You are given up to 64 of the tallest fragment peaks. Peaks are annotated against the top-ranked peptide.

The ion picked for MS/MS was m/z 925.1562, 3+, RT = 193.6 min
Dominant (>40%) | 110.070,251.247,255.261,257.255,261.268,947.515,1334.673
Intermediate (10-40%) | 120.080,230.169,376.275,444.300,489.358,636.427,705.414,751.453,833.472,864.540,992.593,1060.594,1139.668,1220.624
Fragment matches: Imm-H at 110.070, Imm-F at 120.080, whole tag at 230.169, y1 at 376.275, b2 at 444.300, y2 at 489.358, y3 at 636.427, b4 at 705.414, y4 at 751.453, b6 at 833.472, y5 at 864.540, b7 at 947.515, y6 at 992.593, b8 at 1060.594, y7 at 1139.668, b9 at 1220.624, b10 at 1334.673
Interpretation: (tmt)-LTFNAGNIC(cam)NHYFQLDFLK(tmt)
Confidence: 0.99
Modifications: a TMT 6/10/11-plex tag on the N-terminus, carbamidomethylation on C9 and a TMT 6/10/11-plex tag on K19
Elemental formula: C123[13C]8H195N29[15N]2O33S
Calculated monoisotopic mass: 2772.4463 Da
Error: +0.2 ppm
Explained intensity: 73%
Backbone bonds with an ion: 14 of 18
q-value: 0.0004

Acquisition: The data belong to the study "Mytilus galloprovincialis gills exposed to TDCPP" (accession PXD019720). The sample material stems from Mytilus galloprovincialis. Conditions of this sample: run type: fraction series; material: gills; mixed conditions: control, solvent control (acetone) and TDCPP 10 µg/L at 7 and 28 days; extract: high pH reversed-phase peptide fraction; fraction: fraction 8. The digestion used trypsin. The instrument in this experiment was LTQ Orbitrap Elite.